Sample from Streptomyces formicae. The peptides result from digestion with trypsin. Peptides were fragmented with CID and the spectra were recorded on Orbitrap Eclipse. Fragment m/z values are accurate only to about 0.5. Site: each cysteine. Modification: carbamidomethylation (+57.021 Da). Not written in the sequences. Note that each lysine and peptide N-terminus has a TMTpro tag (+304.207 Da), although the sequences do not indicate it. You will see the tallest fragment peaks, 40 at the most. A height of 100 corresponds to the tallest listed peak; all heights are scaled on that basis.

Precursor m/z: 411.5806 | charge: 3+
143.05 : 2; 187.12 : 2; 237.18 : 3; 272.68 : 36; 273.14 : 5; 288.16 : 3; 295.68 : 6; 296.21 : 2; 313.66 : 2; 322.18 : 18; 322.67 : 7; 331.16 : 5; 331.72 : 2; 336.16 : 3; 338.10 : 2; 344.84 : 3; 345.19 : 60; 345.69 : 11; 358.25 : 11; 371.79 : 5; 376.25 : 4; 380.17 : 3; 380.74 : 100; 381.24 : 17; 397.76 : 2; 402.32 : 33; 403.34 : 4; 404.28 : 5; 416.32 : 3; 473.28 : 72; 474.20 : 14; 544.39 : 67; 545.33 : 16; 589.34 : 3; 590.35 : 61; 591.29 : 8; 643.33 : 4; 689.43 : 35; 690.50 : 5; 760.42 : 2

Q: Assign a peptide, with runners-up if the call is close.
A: VGEVAANIR
Estimated probability: 0.99
Alternatives: n/a

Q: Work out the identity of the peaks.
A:
- y4++, 237.18
- y5++, 272.68
- y2, 288.16
- y6++, 322.18
- b4-H2O++, 336.16
- b4++, 345.19
- b5-H2O++, 371.79
- a1, 376.25
- b5++, 380.74
- y3, 402.32
- y3 M+1, 403.34
- b1, 404.28
- b6++, 416.32
- y4 or b7++, 473.28
- y5, 544.39
- y5 M+1, 545.33
- b3, 590.35
- b3 M+1, 591.29
- y6, 643.33
- b4, 689.43
- b4 M+1, 690.50
- b5, 760.42